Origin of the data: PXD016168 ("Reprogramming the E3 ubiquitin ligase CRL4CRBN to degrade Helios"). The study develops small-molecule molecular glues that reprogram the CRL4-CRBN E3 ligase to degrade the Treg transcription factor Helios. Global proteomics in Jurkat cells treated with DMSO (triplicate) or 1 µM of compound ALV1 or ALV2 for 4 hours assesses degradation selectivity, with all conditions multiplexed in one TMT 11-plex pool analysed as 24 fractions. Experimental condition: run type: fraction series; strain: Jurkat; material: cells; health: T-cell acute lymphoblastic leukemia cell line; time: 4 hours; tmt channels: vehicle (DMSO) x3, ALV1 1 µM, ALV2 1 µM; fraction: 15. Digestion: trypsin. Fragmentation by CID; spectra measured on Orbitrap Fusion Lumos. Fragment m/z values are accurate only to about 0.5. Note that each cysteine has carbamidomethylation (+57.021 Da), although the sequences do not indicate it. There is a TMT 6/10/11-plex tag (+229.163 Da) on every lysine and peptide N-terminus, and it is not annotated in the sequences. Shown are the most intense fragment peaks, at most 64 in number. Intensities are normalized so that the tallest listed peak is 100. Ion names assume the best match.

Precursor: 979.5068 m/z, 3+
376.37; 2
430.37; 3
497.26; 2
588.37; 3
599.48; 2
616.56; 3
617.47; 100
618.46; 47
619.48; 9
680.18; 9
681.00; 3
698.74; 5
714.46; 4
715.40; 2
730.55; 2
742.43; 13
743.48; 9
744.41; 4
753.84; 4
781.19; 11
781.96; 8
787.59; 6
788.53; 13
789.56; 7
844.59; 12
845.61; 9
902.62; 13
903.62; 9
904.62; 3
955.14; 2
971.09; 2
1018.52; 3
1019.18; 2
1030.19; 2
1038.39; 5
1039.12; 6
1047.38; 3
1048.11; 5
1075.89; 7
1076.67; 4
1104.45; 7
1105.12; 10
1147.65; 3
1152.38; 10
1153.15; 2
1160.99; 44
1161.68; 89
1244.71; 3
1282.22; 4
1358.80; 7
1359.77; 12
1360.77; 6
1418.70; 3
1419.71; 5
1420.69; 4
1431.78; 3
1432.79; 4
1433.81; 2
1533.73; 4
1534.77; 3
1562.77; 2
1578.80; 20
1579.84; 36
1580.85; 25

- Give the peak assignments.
  376.37 y1, 430.37 b2, 588.37 b4, 599.48 y4-H2O, 617.47 y4, 618.46 y4 isotope, 680.18 y12^2, 730.55 y5, 781.19 b13-H2O^2, 787.59 y6, 788.53 b6, 789.56 b6 isotope, 844.59 y7, 902.62 b7, 903.62 b7 isotope, 1160.99 b21^2, 1244.71 y11-NH3, 1358.80 y12, 1431.78 b12, 1578.80 b13

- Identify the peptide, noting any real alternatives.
  SISASINPEDSTFPACSVGGIPGSK
Assignment confidence: 0.99
Other candidates: none close

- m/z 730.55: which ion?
  It is y5 at m/z 730.55: the last 5 residues (IPGSK), charge 1+.